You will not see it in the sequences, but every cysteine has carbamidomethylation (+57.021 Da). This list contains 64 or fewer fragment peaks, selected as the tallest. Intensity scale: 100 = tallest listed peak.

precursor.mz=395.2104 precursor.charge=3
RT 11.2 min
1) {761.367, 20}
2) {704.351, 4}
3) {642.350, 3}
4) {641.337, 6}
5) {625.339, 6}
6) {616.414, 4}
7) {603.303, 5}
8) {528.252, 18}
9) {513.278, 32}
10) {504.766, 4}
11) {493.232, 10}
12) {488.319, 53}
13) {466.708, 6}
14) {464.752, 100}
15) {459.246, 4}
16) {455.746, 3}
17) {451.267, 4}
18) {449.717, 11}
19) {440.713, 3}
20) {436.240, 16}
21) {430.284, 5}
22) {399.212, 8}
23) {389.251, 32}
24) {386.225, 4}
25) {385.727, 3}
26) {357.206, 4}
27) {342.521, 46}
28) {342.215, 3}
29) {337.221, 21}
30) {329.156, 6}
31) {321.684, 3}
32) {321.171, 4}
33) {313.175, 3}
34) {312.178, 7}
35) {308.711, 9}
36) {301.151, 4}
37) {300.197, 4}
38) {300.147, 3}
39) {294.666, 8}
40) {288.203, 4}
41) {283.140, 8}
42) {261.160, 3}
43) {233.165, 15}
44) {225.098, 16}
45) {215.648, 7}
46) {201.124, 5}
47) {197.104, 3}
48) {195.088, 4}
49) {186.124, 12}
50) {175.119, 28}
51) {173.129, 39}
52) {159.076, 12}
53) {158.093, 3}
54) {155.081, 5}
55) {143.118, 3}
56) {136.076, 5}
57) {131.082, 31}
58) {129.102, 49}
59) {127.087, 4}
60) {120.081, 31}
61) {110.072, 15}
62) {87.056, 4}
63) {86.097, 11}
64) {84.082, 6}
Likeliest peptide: SAPGGTAPDRVR (secure)
Modified residues: none | Molecular formula: C48H82N18O17 | Calculated mass: 1182.6105 Da | Error: -1.0 ppm | Backbone bonds with an ion: 7 of 11 | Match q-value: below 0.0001 | Observed mass: 1182.609 Da
Fragment annotation:
1) {761.367, 20} (unknown)
2) {704.351, 4} (unknown)
3) {642.350, 3} (unknown)
4) {641.337, 6} (unknown)
5) {625.339, 6} (y5-NH3)
6) {616.414, 4} (unknown)
7) {603.303, 5} (unknown)
8) {528.252, 18} (unknown)
9) {513.278, 32} (y10++)
10) {504.766, 4} (y10-NH3++)
11) {493.232, 10} (unknown)
12) {488.319, 53} (unknown)
13) {466.708, 6} (unknown)
14) {464.752, 100} (y9++)
15) {459.246, 4} (unknown)
16) {455.746, 3} (y9-H2O++)
17) {451.267, 4} (unknown)
18) {449.717, 11} (unknown)
19) {440.713, 3} (unknown)
20) {436.240, 16} (y8++)
21) {430.284, 5} (y3)
22) {399.212, 8} (unknown)
23) {389.251, 32} (unknown)
24) {386.225, 4} (unknown)
25) {385.727, 3} (unknown)
26) {357.206, 4} (y6++)
27) {342.521, 46} (y10+++)
28) {342.215, 3} (unknown)
29) {337.221, 21} (unknown)
30) {329.156, 6} (unknown)
31) {321.684, 3} (y5++)
32) {321.171, 4} (unknown)
33) {313.175, 3} (y5-NH3++)
34) {312.178, 7} (unknown)
35) {308.711, 9} (unknown)
36) {301.151, 4} (unknown)
37) {300.197, 4} (unknown)
38) {300.147, 3} (unknown)
39) {294.666, 8} (unknown)
40) {288.203, 4} (unknown)
41) {283.140, 8} (int(APGG))
42) {261.160, 3} (unknown)
43) {233.165, 15} (unknown)
44) {225.098, 16} (unknown)
45) {215.648, 7} (y3++)
46) {201.124, 5} (unknown)
47) {197.104, 3} (unknown)
48) {195.088, 4} (unknown)
49) {186.124, 12} (unknown)
50) {175.119, 28} (y1)
51) {173.129, 39} (unknown)
52) {159.076, 12} (b2)
53) {158.093, 3} (y1-NH3)
54) {155.081, 5} (unknown)
55) {143.118, 3} (unknown)
56) {136.076, 5} (unknown)
57) {131.082, 31} (a2)
58) {129.102, 49} (unknown)
59) {127.087, 4} (unknown)
60) {120.081, 31} (unknown)
61) {110.072, 15} (unknown)
62) {87.056, 4} (unknown)
63) {86.097, 11} (unknown)
64) {84.082, 6} (unknown)
Looks chimeric with: SLSHGTGSFHR/3 at m/z 395.86, with 201.124 -> b2 | 312.178 -> y2 | 459.246 -> y3 | 603.303 -> y5 | 704.351 -> y6 | 761.367 -> y7

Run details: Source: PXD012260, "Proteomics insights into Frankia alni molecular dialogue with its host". The sample originates from Frankia alni ACN14a. Recorded for this sample: strain: ACN14a. The enzyme used for digestion was trypsin. The mass spectrometer used for acquisition was Q Exactive.